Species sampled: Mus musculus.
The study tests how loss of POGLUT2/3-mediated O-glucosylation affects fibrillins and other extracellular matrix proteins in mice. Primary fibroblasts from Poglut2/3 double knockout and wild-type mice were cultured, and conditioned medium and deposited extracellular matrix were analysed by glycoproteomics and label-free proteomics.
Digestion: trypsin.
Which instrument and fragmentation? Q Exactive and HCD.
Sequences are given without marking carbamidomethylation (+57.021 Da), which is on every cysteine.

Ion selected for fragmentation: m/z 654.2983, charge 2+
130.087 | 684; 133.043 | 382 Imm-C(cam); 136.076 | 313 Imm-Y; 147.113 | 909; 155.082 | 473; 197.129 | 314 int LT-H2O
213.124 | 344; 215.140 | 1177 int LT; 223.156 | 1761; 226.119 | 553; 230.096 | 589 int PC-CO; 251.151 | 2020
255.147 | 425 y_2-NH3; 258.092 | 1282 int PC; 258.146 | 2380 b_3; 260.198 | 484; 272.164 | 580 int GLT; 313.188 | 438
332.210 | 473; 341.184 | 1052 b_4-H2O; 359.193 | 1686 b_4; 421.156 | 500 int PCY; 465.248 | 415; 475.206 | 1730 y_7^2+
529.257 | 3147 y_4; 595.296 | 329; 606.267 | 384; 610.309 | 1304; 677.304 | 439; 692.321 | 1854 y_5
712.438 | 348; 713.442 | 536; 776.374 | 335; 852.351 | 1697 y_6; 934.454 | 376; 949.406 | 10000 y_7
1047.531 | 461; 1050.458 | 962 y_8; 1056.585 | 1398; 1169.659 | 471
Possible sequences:
1. SGLTPCYPCPR, near certain, 99%
Mods: only the fixed ones
Theoretical neutral mass: 1306.5798 Da
Mass error: +1.7 ppm
Cleavages seen: 5 of 10
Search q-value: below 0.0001
From protein: Sushi, von Willebrand factor type A, EGF and pentraxin domain-containing protein 1 (Svep1, A2AVA0)
Neutral mass: 1306.582 Da
Order not fixed by the main ion series: S1-L3, P8-R11